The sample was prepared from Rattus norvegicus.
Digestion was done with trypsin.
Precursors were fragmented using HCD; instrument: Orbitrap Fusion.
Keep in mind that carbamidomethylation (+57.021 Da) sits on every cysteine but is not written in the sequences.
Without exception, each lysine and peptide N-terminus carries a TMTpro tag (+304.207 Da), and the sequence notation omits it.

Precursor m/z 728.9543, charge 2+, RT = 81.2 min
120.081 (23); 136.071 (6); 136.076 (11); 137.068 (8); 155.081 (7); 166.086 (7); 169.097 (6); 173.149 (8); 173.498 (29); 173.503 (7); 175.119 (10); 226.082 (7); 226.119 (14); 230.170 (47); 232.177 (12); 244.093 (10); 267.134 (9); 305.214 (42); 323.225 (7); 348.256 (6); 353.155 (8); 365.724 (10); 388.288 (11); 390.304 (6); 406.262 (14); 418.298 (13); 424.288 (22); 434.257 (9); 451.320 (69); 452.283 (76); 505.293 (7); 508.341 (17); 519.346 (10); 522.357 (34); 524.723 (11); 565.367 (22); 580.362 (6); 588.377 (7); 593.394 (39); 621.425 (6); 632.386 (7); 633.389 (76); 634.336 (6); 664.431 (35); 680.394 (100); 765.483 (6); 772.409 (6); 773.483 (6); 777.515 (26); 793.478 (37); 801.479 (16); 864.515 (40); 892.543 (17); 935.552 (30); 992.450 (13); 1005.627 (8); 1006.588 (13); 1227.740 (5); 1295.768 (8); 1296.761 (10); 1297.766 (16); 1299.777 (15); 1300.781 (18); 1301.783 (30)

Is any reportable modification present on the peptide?
Negative.

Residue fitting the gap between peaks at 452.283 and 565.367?
A difference of 113.084 is observed; it matches leucine or isoleucine (L/I), residue mass 113.084.

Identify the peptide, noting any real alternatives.
FIDIAAAK - high, 99%

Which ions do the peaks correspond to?
451.320 y(1) | 522.357 y(2) | 593.394 y(3) | 664.431 y(4) | 777.515 y(5) | 892.543 y(6) | 1005.627 y(7) | 452.283 b(1) | 565.367 b(2) | 680.394 b(3) | 793.478 b(4) | 864.515 b(5) | 935.552 b(6) | 1006.588 b(7) | 424.288 a(1) | 765.483 a(4) | 120.081 imm(F) | 305.214 tag ion